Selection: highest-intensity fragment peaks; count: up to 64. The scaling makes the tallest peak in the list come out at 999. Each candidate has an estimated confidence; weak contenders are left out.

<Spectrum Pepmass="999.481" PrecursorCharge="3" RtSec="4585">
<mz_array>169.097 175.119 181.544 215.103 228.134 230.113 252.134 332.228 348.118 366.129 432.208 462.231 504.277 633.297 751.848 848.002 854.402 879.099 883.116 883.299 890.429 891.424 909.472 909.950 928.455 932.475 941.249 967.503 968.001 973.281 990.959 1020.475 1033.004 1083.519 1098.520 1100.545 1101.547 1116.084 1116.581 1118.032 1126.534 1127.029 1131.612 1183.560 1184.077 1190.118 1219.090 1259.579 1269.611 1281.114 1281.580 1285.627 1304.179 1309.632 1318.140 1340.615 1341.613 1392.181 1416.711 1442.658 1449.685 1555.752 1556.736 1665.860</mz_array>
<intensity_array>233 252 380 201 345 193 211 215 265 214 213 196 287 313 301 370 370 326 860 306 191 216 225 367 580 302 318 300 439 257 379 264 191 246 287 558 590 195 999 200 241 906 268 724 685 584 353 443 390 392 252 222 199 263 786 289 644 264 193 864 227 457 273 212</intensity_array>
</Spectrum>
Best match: unidentified
Observed mass: 2995.421 Da

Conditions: The material is from Homo sapiens. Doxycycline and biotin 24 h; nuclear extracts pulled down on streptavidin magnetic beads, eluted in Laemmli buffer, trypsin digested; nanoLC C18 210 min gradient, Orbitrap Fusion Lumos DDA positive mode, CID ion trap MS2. Sample details: strain: JVM2; material: nuclear protein extract; genotype: BioID2-SOX11 fusion; treatment: doxycycline 0.1 ug/mL and biotin 50 uM; time: 24 h; extract: streptavidin pull-down of biotinylated proteins. The peptides result from digestion with trypsin. Mass spectrometer: Orbitrap Fusion Lumos. Fragmentation method: HCD.